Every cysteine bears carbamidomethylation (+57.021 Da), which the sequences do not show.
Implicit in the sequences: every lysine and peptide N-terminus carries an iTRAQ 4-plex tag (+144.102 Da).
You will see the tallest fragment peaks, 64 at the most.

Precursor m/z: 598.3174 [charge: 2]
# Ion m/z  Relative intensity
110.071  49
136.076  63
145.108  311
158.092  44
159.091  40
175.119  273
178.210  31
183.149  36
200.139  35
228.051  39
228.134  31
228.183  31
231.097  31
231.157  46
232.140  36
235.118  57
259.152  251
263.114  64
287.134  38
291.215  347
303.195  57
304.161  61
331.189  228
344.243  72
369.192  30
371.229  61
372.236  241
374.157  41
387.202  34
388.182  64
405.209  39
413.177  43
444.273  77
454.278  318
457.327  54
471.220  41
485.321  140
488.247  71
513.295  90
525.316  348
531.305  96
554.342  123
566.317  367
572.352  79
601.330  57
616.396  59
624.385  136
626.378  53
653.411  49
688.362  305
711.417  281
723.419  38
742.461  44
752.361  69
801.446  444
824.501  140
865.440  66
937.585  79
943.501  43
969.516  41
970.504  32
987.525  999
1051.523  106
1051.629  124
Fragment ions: 145.108 -> cleaved tag; 158.092 -> y1-NH3; 159.091 -> imm. W; 175.119 -> y1; 287.134 -> y2-NH3; 303.195 -> a1; 304.161 -> y2; 331.189 -> b1; 387.202 -> y3-H2O; 388.182 -> y3-NH3; 405.209 -> y3; 444.273 -> b2; 488.247 -> y4-CH4SO; 513.295 -> b3-H2O; 531.305 -> b3; 566.317 -> precursor-CH4SO++; 601.330 -> y5-CH4SO; 626.378 -> b4-H2O; 688.362 -> y6-CH4SO; 752.361 -> y6; 801.446 -> y7-CH4SO; 865.440 -> y7
Ranking: {"WISIM[Oxidation]TER": "99%"}
Modified residues: oxidation on M5
Molecular formula: C50[13C]3H86N13[15N]O15S
Calculated monoisotopic mass: 1194.6189 Da
Error: +1.1 ppm
Matched intensity: 37%
Cleavages seen: 6 of 7
Protein's organism: Mus musculus
Neutral mass: 1194.620 Da

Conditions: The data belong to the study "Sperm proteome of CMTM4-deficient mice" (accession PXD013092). Organism of origin: Mus musculus. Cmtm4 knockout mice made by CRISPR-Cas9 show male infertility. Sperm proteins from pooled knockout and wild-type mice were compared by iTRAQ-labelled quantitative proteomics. Pooled sperm proteins reduced with DTT, alkylated with iodoacetamide, trypsin digested overnight, iTRAQ labelled; analysed on a Q Exactive. Sample conditions: material: sperm; itraq mix: Cmtm4 knockout and wild type. Protease for the digest: trypsin. The measurements were made on Q Exactive.